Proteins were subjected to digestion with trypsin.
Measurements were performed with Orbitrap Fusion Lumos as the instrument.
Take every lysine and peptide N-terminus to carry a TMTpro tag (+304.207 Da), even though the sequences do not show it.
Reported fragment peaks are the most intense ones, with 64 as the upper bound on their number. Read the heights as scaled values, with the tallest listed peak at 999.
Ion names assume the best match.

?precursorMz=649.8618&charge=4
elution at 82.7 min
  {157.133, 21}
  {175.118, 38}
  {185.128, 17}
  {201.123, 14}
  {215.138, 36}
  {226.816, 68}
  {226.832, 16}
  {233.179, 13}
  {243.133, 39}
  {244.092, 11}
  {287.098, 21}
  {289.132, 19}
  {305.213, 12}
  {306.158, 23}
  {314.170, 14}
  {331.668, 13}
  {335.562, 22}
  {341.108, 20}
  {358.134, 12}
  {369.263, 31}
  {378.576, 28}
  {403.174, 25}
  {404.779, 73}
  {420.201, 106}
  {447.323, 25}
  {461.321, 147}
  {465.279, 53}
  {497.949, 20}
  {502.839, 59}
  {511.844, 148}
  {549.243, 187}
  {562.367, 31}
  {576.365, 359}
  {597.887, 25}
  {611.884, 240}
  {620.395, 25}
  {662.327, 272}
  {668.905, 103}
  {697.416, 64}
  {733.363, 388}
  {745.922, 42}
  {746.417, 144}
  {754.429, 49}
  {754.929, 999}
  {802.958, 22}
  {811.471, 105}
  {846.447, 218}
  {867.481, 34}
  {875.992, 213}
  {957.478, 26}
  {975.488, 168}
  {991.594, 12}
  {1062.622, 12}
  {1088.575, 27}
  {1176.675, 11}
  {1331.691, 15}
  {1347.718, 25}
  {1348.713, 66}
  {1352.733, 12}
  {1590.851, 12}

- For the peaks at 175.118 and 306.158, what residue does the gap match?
  Observed difference: 131.040. Matching residue: methionine (M). Residue mass: 131.040.

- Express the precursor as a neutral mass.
  Multiplying (m/z − 1.00728) by 4 gives a neutral mass of 2595.418 Da.

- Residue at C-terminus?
  Arginine, R.

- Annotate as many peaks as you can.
  754.93 b9(2+); 733.36 y6; 576.37 b5(2+); 662.33 y5; 611.88 b6(2+); 846.45 y7; 875.99 b11(2+); 549.24 y4; 975.49 y8; 511.84 b4(2+); 461.32 b3(2+); 746.42 b9-NH3(2+); 420.20 y3; 811.47 b10(2+); 668.91 b7(2+); 404.78 b2(2+); 697.42 b8(2+); 502.84 b4-H2O(2+); 745.92 b9-H2O(2+); 243.13 int IE; 175.12 y1; 215.14 int LT; 867.48 b11-NH3(2+); 369.26 b1(2+); 1088.58 y9; 957.48 y8-H2O; 403.17 y3-NH3; 306.16 y2; 802.96 b10-NH3(2+); 287.10 int NGD; 157.13 int AL-CO; 289.13 y2-NH3; 185.13 int AL; 314.17 int ELA; 331.67 y5(2+); 358.13 int ANGD; 305.21 whole tag; 244.09 int EN

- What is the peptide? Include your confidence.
  KALTEANGDIELAIENMR (confidence 0.99)

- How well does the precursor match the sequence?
  -0.2 ppm, based on a calculated m/z of 649.8620.

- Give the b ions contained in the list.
  b1, b2, b3, b4, b5, b6, b7, b8, b9, b10 and b11.

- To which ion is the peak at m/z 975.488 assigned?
  The peak at m/z 975.488 is assigned to y8, which represents the last 8 residues (ELAIENMR), charge 1+.

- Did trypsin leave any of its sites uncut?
  1 (after K1).